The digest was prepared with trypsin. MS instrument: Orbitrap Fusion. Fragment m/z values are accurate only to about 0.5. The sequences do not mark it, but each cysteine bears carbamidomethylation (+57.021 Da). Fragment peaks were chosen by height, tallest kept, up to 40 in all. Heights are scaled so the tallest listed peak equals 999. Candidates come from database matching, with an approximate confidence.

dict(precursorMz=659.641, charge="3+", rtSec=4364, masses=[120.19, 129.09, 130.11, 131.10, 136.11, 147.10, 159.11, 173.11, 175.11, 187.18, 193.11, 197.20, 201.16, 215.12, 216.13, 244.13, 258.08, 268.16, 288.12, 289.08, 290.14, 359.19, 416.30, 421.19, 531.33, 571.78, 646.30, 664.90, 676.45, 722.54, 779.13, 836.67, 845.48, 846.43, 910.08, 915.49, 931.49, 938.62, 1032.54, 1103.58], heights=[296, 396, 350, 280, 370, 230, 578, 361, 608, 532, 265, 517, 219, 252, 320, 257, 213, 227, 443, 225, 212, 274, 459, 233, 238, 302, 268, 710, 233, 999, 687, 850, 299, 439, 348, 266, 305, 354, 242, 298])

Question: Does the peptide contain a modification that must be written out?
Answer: No modifications to list.

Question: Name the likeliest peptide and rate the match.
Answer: TGFDIDWARPGDDDVAAR
Estimated confidence: 0.99

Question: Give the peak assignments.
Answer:
120.19,immonium F
175.11,y1
288.12,b3-H2O
416.30,y4
421.19,b4
531.33,y5
571.78,y11 2+
646.30,y6
664.90,y12 2+
722.54,y13 2+
779.13,y14 2+
836.67,y15 2+
910.08,y16 2+
915.49,y9
938.62,y17 2+

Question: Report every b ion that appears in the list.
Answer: b4.

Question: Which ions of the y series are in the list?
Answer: y1, y4, y5, y6, y9, y11, y12, y13, y14, y15, y16 and y17.

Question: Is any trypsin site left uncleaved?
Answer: Zero.

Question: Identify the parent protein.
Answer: Amidohydrolase 2 (MSMEG_0362, A0QPD7), residues 189 to 206 (other genes whose proteins hold it: 1).